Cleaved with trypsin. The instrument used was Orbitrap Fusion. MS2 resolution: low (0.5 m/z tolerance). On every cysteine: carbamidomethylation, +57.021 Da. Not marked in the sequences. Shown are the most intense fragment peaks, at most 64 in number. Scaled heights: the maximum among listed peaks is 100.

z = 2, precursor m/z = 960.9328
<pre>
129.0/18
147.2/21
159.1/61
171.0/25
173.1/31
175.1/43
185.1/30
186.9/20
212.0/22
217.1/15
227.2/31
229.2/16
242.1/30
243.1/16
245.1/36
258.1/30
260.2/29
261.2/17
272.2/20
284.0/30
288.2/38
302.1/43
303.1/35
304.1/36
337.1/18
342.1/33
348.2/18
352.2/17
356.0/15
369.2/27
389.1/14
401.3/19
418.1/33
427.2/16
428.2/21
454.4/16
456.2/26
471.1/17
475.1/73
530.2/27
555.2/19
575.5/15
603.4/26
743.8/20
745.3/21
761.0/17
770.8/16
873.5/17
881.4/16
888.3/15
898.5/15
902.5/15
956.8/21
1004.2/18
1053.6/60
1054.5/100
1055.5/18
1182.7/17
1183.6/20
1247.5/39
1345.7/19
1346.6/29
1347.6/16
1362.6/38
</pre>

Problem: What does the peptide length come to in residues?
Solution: Residue count: 17.

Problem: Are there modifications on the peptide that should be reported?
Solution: The answer is no.

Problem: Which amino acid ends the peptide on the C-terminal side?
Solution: Arginine, i.e. R.

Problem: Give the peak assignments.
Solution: 175.1 = y1, 272.2 = y2, 369.2 = y3, 456.2 = y4, 603.4 = y5, 1247.5 = y11, 1362.6 = y12, 260.2 = b3, 352.2 = y3-17, 171.0 = b2-18, 242.1 = b3-18, 428.2 = b4-18, 418.1 = a4, 159.1 = imm W

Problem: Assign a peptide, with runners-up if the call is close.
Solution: TSAWLDDGDELDFSPPR
Confidence in the match: 99%

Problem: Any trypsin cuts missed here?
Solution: Zero missed sites.

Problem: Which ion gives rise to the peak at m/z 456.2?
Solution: The m/z 456.2 peak is y4, meaning the last 4 residues (SPPR), charge 1+.

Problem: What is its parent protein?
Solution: Rho GTPase-activating protein 33 (Arhgap33, D4A9G6), residues 781 to 797.

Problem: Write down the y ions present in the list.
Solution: y1, y2, y3, y4, y5, y11 and y12.